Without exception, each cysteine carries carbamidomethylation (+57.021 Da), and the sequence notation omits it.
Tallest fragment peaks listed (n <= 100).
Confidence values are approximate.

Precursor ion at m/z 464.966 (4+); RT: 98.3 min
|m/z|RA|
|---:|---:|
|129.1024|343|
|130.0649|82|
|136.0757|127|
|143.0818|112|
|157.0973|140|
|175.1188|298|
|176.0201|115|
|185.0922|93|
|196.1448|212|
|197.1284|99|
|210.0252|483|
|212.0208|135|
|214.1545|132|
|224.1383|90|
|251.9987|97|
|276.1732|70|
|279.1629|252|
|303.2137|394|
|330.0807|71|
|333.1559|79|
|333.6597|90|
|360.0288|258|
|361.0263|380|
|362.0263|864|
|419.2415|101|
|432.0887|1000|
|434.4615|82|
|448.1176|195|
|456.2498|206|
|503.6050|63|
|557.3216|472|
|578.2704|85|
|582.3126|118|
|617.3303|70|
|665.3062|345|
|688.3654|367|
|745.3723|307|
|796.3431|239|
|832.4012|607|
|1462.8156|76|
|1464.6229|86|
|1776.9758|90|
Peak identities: 175.1188 (y1); 303.2137 (y2); 578.2704 (y4); 665.3062 (y5); 333.1559 (y5²⁺); 796.3431 (y6); 143.0818 (b2)
Candidate: AAFKDWNDLMSCDKR
ID confidence: 0.90
Calculated mass: 1855.8345 Da
Explained intensity: 16%
Backbone bonds with an ion: 6 of 14
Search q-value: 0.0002
Protein match: Small ribosomal subunit protein mS41 (C3747_40g215, A0A2V2X0A3)
Precursor neutral mass: 1855.835 Da
Residues whose order the peaks leave open: F3-L9, C12-D13

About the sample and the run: Organisms in this study: Leishmania tarentolae and Trypanosoma cruzi cruzi. Protease used: trypsin. The mass spectrometer was Q Exactive.